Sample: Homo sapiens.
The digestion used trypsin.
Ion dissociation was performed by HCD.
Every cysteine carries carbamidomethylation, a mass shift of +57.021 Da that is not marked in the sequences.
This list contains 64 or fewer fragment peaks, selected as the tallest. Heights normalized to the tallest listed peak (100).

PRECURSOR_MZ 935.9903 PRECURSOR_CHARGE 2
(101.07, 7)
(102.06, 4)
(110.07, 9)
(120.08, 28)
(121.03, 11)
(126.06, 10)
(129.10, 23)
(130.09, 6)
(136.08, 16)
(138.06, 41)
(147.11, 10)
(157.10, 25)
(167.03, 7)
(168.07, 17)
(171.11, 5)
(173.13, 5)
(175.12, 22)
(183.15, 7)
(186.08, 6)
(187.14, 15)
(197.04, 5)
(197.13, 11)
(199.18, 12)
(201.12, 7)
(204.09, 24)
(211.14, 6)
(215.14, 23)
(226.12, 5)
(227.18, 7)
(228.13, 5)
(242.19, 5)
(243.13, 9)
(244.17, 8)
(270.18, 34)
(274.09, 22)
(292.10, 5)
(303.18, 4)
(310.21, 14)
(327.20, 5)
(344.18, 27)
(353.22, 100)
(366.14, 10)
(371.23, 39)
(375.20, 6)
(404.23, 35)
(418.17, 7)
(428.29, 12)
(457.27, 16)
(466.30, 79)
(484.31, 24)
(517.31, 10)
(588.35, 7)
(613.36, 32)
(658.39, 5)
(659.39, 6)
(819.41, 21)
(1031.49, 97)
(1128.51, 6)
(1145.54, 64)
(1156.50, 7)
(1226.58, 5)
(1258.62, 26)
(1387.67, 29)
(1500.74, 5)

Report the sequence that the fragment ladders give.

Precursor (2+) at m/z 935.9903: neutral mass 1869.966 Da.

y ladder, read from the C-terminal end, beginning with water plus a proton (19.018):
y1 175.12: +156.10 = R
y2 303.18: +128.06 = Q
y3 404.23: +101.05 = T
y4 517.31: +113.08 = L/I
y5 588.35: +71.04 = A
y6 659.39: +71.04 = A
y7 819.41: +160.02 = C(+57.02)
y9 1031.49: +212.08 = a gap, perhaps D + P
y10 1145.54: +114.05 = N
y11 1258.62: +113.08 = L/I
y12 1387.67: +129.05 = E
Mass difference, last y ion to MH+: 483.30 = a gap, left open

b-ion series, N-terminus onward, starting at 1.007 (a proton):
b 157.10: +156.09 = a gap, perhaps R, or G + V
b 270.18: +113.08 = L/I
b 371.23: +101.05 = T
b 484.31: +113.08 = L/I
b 613.36: +129.05 = E

Putting the steps together: <gap 156.09>LTLELN<gap 212.08>CAALTQR. This is not a full sequence. Leu and Ile weigh the same, so both are written L.

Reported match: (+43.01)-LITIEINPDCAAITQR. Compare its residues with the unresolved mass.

(+43.01)-L weighs 156.090, for the gap of 156.09.
PD weighs 212.080, for the gap of 212.08.
Total: 1869.962 Da calculated, 1869.966 Da from the precursor.

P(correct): 0.99
Fragment matches: y1 = 175.12, y2 = 303.18, y3 = 404.23, y4 = 517.31, y5 = 588.35, y6 = 659.39, y7 = 819.41, y9 = 1031.49, y10 = 1145.54, y11 = 1258.62, y12 = 1387.67, b1 = 157.10, b2 = 270.18, b3 = 371.23, b4 = 484.31, b5 = 613.36, y10-NH3 = 1128.51, b3-H2O = 353.22, b4-H2O = 466.30, a1 = 129.10, a2 = 242.19, internal-IT-CO = 187.14, internal-IT-H2O = 197.13, internal-IT = 215.14, internal-IN = 228.13, internal-IE = 243.13, internal-TIE = 344.18, internal-ITIE = 457.27, Q immonium = 101.07, E immonium = 102.06